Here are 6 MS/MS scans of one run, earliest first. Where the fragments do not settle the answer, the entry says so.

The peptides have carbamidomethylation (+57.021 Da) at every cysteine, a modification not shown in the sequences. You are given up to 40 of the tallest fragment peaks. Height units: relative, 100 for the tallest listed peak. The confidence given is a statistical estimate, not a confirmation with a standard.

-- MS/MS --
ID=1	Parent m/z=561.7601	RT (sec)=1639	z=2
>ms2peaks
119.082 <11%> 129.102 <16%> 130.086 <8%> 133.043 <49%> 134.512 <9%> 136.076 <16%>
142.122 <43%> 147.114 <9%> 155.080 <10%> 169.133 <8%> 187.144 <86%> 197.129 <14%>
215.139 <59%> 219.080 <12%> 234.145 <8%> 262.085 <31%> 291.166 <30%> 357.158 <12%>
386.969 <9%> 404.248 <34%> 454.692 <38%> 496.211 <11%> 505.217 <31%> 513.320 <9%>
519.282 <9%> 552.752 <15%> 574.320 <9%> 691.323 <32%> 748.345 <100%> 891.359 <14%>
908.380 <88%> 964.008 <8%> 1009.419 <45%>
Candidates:
1. ITCGGDN[+0.9840]IGSK: 0.98
Matched intensity: 84%
Order taken from the database: G5-D6
Ion assignments: [(147.11, "y_1"), (234.15, "y_2"), (291.17, "y_3"), (404.25, "y_4"), (519.28, "y_5"), (691.32, "y_7"), (748.35, "y_8"), (908.38, "y_9"), (454.69, "y_9++"), (1009.42, "y_10"), (505.22, "y_10++"), (215.14, "b_2"), (129.10, "y_1-H2O"), (130.09, "y_1-NH3"), (891.36, "y_9-NH3"), (496.21, "y_10-H2O++"), (197.13, "b_2-H2O"), (357.16, "b_3-H2O"), (187.14, "a_2"), (552.75, "p-H2O++"), (262.09, "int TC"), (133.04, "Imm-C(cam)")]

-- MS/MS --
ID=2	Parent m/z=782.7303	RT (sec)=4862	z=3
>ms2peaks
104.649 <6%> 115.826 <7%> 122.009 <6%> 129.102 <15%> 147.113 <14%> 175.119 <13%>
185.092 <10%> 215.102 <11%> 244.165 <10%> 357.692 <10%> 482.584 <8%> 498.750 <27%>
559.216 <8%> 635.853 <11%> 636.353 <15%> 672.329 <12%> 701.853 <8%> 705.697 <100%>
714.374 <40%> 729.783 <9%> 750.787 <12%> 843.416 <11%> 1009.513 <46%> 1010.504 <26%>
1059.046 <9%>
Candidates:
1. ETPPVVRPAGPGESQEPEELAR via the M+1 peak: 0.60
Ion assignments: [(175.12, "y_1"), (714.37, "y_6"), (357.69, "y_6++"), (843.42, "y_7"), (1009.51, "y_19++"), (705.70, "y_20+++")]

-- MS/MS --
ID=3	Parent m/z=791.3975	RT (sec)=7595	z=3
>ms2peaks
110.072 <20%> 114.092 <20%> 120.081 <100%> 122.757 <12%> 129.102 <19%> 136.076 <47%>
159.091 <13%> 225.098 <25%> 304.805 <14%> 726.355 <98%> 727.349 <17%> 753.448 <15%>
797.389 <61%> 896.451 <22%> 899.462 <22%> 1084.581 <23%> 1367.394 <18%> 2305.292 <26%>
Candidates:
1. LRAQGQESTIFN[+0.9840]EVAPGYFSR via the M+1 peak: 0.30
2. LRAQGQESTIFNEVAPGYFSR via the M+2 peak: 0.25
A deamidated peptide is hard to tell from a heavier isotope of the unmodified one.
Ion assignments (top candidate): [(726.36, "y_6"), (797.39, "y_7"), (896.45, "y_8"), (1084.58, "b_10"), (120.08, "Imm-F"), (136.08, "Imm-Y")]

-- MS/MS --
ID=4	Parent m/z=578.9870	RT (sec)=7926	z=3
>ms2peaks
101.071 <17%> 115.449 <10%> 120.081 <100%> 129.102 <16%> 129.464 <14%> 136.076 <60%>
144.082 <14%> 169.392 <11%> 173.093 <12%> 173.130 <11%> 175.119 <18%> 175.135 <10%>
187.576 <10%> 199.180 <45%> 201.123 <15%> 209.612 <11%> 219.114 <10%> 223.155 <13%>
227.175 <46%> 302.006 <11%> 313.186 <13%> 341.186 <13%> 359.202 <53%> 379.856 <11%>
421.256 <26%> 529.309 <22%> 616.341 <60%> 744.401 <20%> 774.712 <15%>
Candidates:
1. LLIYEASSLQSGIPSR via the M+1 peak: 0.90
Matched intensity: 53%
Order taken from the database: I3-L9, G12-I13, P14-S15
Ion assignments: [(175.12, "y_1"), (359.20, "y_3"), (529.31, "y_5"), (616.34, "y_6"), (744.40, "y_7"), (227.18, "b_2"), (199.18, "a_2"), (173.13, "int SL-CO"), (201.12, "int SL"), (101.07, "Imm-Q"), (136.08, "Imm-Y")]

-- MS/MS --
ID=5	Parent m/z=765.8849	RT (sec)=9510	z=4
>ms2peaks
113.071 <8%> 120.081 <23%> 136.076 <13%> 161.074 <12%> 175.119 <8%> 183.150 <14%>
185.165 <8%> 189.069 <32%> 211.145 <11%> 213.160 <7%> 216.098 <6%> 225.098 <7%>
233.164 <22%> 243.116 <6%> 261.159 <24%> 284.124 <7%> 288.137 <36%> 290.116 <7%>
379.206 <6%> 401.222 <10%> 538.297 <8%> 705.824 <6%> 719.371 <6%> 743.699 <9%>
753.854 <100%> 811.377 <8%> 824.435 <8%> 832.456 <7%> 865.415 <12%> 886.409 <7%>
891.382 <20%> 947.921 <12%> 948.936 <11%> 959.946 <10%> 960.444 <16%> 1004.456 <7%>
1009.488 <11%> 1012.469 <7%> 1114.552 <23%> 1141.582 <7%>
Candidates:
1. IFVGSSQIPIVFENTDLHSYVVMNHGR via the M+1 peak: 0.85
Matched intensity: 31%
Order taken from the database: I1-F2, V3-Q7, P9-I10, E13-G26
Ion assignments: [(175.12, "y_1"), (886.41, "y_15++"), (959.95, "y_16++"), (1009.49, "y_17++"), (1114.55, "y_19++"), (261.16, "b_2"), (719.37, "b_7"), (832.46, "b_8"), (705.82, "y_12-NH3++"), (233.16, "a_2"), (120.08, "Imm-F"), (136.08, "Imm-Y"), (960.44, "y_16++ iso1")]

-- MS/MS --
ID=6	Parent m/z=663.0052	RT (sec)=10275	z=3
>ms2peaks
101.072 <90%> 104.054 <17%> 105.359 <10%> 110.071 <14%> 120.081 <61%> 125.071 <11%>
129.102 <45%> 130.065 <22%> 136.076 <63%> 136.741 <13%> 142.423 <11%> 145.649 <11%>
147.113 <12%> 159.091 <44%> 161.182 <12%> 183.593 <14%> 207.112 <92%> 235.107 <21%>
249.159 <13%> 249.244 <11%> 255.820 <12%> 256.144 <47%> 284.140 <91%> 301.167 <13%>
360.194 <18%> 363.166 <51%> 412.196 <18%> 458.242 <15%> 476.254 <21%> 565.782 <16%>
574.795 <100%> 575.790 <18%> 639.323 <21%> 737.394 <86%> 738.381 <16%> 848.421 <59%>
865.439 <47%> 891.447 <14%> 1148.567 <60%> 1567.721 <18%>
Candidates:
1. SFQIYTVPWQGTMTLSK: 0.98
Matched intensity: 82%
Termini: one end was not made by the enzyme
Order taken from the database: S1-F2, T6-V7, P8-W9, G11-S16
Ion assignments: [(147.11, "y_1"), (737.39, "y_7"), (865.44, "y_8"), (1148.57, "y_10"), (574.80, "y_10++"), (235.11, "b_2"), (363.17, "b_3"), (476.25, "b_4"), (639.32, "b_5"), (129.10, "y_1-H2O"), (360.19, "y_7-H2O++"), (848.42, "y_8-NH3"), (565.78, "y_10-H2O++"), (458.24, "b_4-H2O"), (207.11, "a_2"), (256.14, "int PW-CO"), (284.14, "int PW"), (412.20, "int PWQ"), (101.07, "Imm-Q"), (104.05, "Imm-M"), (120.08, "Imm-F"), (136.08, "Imm-Y"), (159.09, "Imm-W")]

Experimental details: The analysed material came from Macaca mulatta. Experimental condition: material: cerebrospinal fluid. Proteins were subjected to digestion with trypsin. Tandem mass spectra were obtained on Q Exactive by means of HCD fragmentation.